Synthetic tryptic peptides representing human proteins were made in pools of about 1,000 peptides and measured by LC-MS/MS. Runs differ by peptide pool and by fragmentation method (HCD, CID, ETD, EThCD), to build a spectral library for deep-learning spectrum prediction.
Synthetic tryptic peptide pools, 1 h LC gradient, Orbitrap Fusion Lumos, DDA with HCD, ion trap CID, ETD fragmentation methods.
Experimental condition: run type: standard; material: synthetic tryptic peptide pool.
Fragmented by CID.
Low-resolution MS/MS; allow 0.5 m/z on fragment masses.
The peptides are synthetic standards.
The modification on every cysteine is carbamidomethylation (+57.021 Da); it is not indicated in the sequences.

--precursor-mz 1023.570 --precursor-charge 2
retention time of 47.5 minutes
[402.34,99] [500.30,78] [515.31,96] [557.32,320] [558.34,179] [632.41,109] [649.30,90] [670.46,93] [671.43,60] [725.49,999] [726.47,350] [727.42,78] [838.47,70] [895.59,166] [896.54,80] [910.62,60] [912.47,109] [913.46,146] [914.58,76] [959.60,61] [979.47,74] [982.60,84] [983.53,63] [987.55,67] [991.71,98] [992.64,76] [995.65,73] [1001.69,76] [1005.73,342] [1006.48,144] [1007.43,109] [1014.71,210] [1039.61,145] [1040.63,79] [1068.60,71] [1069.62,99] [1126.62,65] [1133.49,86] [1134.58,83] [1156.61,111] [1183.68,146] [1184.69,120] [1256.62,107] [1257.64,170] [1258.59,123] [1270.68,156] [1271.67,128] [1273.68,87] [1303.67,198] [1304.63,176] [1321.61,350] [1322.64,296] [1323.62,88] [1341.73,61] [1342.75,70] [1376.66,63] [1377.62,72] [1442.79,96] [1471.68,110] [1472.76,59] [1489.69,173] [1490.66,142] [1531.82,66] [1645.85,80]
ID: LIYDVTASGSGSGLPLLVQR
Confidence: 0.99
Modified residues: none
Formula: C91H152N24O29
Calculated mass: 2045.1157 Da
Bond coverage: 13 of 19
Specificity: one end was not made by the enzyme
Ion assignments: 402.34 [y3]; 515.31 [y4]; 725.49 [y6]; 838.47 [y7]; 895.59 [y8]; 982.60 [y9]; 1039.61 [y10]; 1126.62 [y11]; 1183.68 [y12]; 1270.68 [y13]; 1341.73 [y14]; 1442.79 [y15]; 910.62 [y18^2]; 1321.61 [b14]; 1531.82 [b16]; 1133.49 [b12-H2O]; 1303.67 [b14-H2O]; 979.47 [a10]; 1014.71 [precursor-H2O^2]; 726.47 [y6+i]; 896.54 [y8+i]; 983.53 [y9+i]; 1040.63 [y10+i]; 1184.69 [y12+i]; 1271.67 [y13+i]; 1304.63 [b14-H2O+i]; 1322.64 [b14+i]